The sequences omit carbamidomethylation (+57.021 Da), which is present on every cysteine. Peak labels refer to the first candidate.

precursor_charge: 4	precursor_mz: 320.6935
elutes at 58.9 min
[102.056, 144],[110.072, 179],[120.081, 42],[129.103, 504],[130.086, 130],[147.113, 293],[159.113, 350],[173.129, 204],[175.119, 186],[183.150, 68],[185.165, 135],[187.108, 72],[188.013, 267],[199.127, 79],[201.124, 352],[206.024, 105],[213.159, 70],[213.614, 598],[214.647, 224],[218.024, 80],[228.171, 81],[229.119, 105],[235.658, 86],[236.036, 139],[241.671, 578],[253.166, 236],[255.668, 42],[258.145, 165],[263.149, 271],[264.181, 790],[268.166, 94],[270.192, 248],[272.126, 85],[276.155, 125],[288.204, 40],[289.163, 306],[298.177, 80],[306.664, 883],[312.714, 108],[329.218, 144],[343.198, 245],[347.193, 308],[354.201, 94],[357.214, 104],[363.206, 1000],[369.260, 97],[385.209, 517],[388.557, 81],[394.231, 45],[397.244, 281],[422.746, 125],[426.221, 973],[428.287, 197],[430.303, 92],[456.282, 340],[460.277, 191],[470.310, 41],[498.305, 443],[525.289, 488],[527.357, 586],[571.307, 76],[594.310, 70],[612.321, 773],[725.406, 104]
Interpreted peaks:
y1: 175.119
y2: 289.163
y3: 426.221
y3++: 213.614
y4: 525.289
y4++: 263.149
y5: 612.321
y5++: 306.664
y6: 725.406
y6++: 363.206
y10+++: 394.231
b2: 228.171
b3: 343.198
b4: 456.282
y5-H2O: 594.310
y6-H2O++: 354.201
y8-H2O++: 460.277
a4: 428.287
int SV-CO: 159.113
int LS-CO: 173.129
int LV-CO: 185.165
int SV: 187.108
int LS: 201.124
int LV: 213.159
int DL: 229.119
int KDL: 357.214
Imm-H: 110.072
Rank 1: VKDLVLSVHNR
Estimated probability: 0.99
Modifications: none
Elemental formula: C56H98N18O16
Precursor mass error: +3.2 ppm
Matched intensity: 53%
Bond coverage: 10 of 10
From protein: Spliceosome associated factor 3, U4/U6 recycling protein (SART3, Q15020)
Protein positions: 360-370
Measured neutral mass: 1278.745 Da
Order not fixed by the main ion series: none

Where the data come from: The material is from Homo sapiens. The sample: material: glioblastoma cell line cells. Ions fragmented via HCD.